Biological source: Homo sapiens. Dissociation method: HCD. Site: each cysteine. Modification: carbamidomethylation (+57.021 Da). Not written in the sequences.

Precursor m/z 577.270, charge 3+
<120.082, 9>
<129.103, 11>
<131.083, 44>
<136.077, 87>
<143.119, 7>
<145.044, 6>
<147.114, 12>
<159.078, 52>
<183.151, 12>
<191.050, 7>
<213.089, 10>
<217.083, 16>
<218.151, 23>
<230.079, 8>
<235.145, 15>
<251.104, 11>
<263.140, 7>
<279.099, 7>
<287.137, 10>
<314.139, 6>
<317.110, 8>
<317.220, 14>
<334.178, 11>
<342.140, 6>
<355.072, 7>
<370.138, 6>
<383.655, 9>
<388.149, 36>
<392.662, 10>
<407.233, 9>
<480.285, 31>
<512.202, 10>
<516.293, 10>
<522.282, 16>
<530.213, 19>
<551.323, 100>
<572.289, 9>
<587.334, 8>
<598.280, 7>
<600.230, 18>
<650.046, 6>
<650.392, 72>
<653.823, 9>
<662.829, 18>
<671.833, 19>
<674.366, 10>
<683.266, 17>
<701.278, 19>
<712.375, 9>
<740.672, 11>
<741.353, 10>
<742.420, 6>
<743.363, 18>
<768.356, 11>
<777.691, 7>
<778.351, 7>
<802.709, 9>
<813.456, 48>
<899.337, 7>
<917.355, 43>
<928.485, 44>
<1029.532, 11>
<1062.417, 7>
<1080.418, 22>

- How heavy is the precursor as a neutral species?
  Subtract 1.00728 from the m/z and multiply the result by 3: 1728.788 Da.

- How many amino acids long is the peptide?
  17 residues.

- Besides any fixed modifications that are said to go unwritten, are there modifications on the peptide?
  No reportable modification.

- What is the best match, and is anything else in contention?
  {"ASGGDPDTTDYVAYVAK": "secure, 99%"}

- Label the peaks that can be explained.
  y1 147.114 | y2 218.151 | y3 317.220 | y4 480.285 | y5 551.323 | y6 650.392 | y7 813.456 | y7 2+ 407.233 | y8 928.485 | y9 1029.532 | y12 2+ 671.833 | b2 159.078 | b5 388.149 | b7 600.230 | b8 701.278 | b10 917.355 | b11 1080.418 | y1-H2O 129.103 | y12-H2O 2+ 662.829 | b5-H2O 370.138 | b8-H2O 683.266 | b10-H2O 899.337 | b11-H2O 1062.417 | a2 131.083 | int(DP) 213.089 | int(DT) 217.083 | int(GGD) 230.079 | int(YV-CO) 235.145 | int(DY-CO) 251.104 | int(YV) 263.140 | int(DY) 279.099 | int(PDT) 314.139 | int(SGGD) 317.110 | int(YVA) 334.178 | int(PDTTD) 530.213 | Imm-Y 136.077

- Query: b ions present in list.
  b2, b5, b7, b8, b10 and b11.

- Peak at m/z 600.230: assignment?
  Ion b7 is the peak at m/z 600.230: the first 7 residues (ASGGDPD), charge 1+.

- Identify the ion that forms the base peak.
  m/z 551.323 represents y5, namely the last 5 residues (AYVAK), charge 1+.

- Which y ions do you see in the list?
  y1, y2, y3, y4, y5, y6, y7, y8, y9 and y12.